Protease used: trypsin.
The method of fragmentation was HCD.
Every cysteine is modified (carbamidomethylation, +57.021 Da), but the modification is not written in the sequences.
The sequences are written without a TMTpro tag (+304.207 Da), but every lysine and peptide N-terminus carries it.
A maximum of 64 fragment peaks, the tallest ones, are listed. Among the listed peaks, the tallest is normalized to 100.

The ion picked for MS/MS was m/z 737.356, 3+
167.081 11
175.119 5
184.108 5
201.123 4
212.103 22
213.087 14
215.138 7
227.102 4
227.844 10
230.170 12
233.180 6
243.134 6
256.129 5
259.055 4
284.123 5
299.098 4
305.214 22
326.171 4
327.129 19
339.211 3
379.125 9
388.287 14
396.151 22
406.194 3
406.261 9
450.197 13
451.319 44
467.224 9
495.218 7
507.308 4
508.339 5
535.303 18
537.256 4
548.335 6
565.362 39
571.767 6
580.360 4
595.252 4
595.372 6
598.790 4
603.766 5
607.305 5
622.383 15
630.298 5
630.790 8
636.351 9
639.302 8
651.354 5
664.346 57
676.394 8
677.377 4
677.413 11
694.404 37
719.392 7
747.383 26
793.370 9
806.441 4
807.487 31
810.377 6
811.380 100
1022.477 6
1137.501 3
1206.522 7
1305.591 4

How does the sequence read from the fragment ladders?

The neutral mass is 2209.046 Da for the 3+ precursor at m/z 737.356.

We read the y series from the C-terminus, starting from water plus a proton (19.018):
y1 451.319: +432.301 = K(+304.21)
y2 565.362: +114.043 = N
y3 694.404: +129.042 = E
y4 807.487: +113.083 = L/I
From: last y ion; to: whole peptide (MH+); difference: 1402.57 = a gap, left open

b ions: N-terminus first, starting mass one proton (1.007):
b1 406.261: +405.254 = T with the terminal +304.21
b2 535.303: +129.042 = E
b3 664.346: +129.043 = E
b4 811.380: +147.034 = M(+15.99)
b6 1022.477: +211.097 = tentatively N + P, order unknown
b7 1137.501: +115.024 = D

b 1137.501 plus y 807.487 differs from the neutral mass plus two protons by 266.07 = a gap, left open

Partial sequence: TEEM(+15.99)(211.097 Da)D(266.07 Da)LENK. L is written for L/I.

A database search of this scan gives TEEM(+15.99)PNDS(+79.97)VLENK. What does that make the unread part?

- PN: calculated 211.096, observed 211.097
- S(+79.97)V: calculated 266.067, observed 266.07
Calculated mass 2209.047 Da; observed 2209.046 Da.

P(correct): 0.99
Fragment assignments: b4 (811.380); b3 (664.346); y1 (451.319); y2 (565.362); y3 (694.404); y4 (807.487); b4-64 (747.383); int. PN (212.103); whole tag (305.214); int. PND (327.129); b2 (535.303); a3 (636.351); b4-18 (793.370); b1 (406.261); y3-18 (676.394); int. LE-28 (215.138); b8-98 (1206.522); b6 (1022.477); int. LE (243.134); y2-17 (548.335); y9-98^2 (651.354); int. PN-28 (184.108); a2 (507.308); b9-98 (1305.591); y3-17 (677.377); b7 (1137.501)